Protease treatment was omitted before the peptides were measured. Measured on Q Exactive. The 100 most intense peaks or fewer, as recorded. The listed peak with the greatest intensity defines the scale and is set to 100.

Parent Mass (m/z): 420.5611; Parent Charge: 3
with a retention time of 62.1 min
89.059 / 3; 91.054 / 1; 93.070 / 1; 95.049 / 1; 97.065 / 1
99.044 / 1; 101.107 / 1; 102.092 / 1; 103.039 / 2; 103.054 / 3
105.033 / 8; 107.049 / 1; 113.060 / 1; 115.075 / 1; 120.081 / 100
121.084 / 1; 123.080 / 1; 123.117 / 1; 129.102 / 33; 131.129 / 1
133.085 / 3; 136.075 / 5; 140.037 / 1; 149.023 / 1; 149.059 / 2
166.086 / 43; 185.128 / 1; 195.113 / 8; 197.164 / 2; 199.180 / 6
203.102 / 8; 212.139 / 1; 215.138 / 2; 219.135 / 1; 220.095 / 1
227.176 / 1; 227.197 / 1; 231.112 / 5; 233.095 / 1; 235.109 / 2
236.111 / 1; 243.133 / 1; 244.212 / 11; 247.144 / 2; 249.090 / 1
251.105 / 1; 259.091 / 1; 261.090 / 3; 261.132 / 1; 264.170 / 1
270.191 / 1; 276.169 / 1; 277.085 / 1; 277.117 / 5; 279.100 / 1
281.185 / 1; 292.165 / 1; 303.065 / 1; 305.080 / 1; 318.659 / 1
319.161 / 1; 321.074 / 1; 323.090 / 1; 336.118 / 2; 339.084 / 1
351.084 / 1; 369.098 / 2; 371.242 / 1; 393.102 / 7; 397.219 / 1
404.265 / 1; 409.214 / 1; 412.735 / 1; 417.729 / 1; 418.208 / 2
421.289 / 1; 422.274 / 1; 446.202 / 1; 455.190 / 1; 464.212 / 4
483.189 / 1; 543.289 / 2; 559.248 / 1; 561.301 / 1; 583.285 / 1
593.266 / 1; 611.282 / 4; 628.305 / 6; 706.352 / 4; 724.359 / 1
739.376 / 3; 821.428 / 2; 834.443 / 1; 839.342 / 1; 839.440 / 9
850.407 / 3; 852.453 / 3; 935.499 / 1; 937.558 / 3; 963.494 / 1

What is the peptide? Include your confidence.
1. KYGDFKLLEF	firm

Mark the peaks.
imm F: 120.081
y1: 166.086
internal LL-CO: 199.180
imm Y: 136.075
y2-H2O: 277.117
b5: 611.282
b4: 464.212
b7: 852.453
b6: 739.376
internal YGD: 336.118
internal LE-CO: 215.138
b7-H2O(2+): 417.729
internal LE: 243.133
internal FK: 276.169
internal LL: 227.176
a1: 101.107
a5: 583.285
imm F iso1: 121.084
b2: 292.165
b4-H2O: 446.202
a2: 264.170
b7-H2O: 834.443
b5-H2O: 593.266
internal YGDF: 483.189

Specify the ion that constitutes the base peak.
Peak at m/z 120.081, assigned imm F: the immonium ion of phenylalanine.

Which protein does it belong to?
X-ray radiation resistance-associated protein 1 (XRRA1, Q6P2D8), residues 158 to 167.